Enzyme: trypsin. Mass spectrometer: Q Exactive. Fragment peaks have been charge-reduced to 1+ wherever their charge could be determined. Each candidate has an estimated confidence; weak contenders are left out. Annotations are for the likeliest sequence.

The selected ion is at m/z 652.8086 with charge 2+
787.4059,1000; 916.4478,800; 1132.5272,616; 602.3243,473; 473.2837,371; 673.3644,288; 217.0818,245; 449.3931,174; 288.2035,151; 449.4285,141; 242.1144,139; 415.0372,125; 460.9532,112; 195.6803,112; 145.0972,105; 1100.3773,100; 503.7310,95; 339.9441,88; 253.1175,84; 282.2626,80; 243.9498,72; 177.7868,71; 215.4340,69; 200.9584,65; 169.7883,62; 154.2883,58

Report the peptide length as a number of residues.
Length: 12 residues.

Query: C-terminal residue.
Arginine, i.e. R.

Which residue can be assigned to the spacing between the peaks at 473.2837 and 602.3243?
A gap of 129.0406 fits glutamate (E), residue mass 129.0426.

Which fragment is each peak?
288.2035 y2+ +IR, 473.2837 y4+ +GQ, 602.3243 y5+ +E, 673.3644 y6+ +A, 787.4059 y7+ +N, 916.4478 y8+ +E, 1132.5272 y10+ +SE, 242.1144 b3-H2O+, 145.0972 a2+, 217.0818 int. SE

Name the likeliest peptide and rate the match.
ATSEENAEGQIR
Reliability: 0.99
Alternatives: none close

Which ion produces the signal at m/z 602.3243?
For m/z 602.3243, the assignment is y5+: the last 5 residues (EGQIR), charge 1+.